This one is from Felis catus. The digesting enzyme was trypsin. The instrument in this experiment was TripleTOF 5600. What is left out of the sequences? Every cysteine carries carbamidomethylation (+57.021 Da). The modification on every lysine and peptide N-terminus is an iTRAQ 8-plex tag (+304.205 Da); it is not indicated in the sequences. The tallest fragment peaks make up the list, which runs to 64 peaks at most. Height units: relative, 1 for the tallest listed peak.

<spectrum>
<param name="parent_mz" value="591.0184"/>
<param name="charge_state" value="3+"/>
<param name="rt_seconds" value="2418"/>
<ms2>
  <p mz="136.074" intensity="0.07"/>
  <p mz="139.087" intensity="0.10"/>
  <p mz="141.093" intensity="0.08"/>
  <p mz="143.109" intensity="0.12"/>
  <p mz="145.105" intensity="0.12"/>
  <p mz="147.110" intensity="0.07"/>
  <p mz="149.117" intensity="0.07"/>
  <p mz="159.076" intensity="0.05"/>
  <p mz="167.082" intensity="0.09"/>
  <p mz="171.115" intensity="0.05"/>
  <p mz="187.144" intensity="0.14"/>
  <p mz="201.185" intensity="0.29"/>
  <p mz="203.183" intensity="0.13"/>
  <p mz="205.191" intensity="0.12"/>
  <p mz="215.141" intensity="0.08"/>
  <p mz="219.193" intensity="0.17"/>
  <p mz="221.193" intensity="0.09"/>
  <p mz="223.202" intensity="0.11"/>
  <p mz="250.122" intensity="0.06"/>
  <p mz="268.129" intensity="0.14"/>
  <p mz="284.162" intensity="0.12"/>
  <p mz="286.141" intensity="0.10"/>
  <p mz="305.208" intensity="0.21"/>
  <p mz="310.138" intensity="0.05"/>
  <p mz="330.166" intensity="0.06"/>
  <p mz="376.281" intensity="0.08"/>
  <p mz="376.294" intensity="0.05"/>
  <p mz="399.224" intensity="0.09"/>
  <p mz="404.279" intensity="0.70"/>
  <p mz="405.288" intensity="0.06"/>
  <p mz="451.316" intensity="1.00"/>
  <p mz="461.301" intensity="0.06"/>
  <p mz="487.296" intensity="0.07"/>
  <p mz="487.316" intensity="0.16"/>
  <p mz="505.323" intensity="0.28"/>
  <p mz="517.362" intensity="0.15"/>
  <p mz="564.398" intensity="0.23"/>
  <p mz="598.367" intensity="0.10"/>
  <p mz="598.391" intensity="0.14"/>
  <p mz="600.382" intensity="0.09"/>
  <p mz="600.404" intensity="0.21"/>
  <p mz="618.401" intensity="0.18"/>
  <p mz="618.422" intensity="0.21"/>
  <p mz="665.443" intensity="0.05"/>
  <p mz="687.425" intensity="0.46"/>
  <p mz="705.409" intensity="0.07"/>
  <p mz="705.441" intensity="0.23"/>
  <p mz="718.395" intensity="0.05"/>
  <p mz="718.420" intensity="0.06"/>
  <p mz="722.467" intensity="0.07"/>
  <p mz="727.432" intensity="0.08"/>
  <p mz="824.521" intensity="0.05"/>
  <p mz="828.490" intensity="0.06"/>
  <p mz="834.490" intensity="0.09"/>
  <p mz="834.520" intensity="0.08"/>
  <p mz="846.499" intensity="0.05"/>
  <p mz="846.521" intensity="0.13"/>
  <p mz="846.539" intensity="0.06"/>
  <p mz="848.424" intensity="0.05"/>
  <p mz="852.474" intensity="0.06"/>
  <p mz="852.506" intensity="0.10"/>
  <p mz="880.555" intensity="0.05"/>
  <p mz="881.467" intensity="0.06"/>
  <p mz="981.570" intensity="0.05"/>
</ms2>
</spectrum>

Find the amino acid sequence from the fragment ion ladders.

The precursor m/z of 591.0184 at charge 3+ translates to a neutral mass of 1770.033 Da.

From the C-terminus, the y series, with water plus one proton (19.018) as its origin:
y1 451.316: +432.298 = K(+304.21)
y2 598.391: +147.075 = F
y3 727.432: +129.041 = E
y4 828.490: +101.058 = T
From: last y ion; to: whole peptide (MH+); difference: 942.55 = a stretch that the mass alone does not identify

b series, N-terminal end first, starting from the mass of a proton (1.007):
b1 404.279: +403.272 = V with the terminal +304.21
b2 517.362: +113.083 = L/I
b3 618.422: +101.060 = T
b5 846.521: +228.099 = a gap that could be D + L/I, or E + V, or M + P, or N + N

The complement of y 828.490 lies 97.04 from b 846.521: P

These steps get as far as VLT<gap 228.099>PTEFK, leaving the gaps open. Read L as L or I.

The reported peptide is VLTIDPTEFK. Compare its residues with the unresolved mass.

228.099: ID, 228.111 by calculation
Total: 1770.039 Da calculated, 1770.033 Da from the precursor.

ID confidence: high
Matched peaks: 451.316 y1; 598.391 y2; 727.432 y3; 828.490 y4; 404.279 b1; 517.362 b2; 618.422 b3; 846.521 b5; 600.404 b3-H2O; 376.281 a1; 330.166 int TID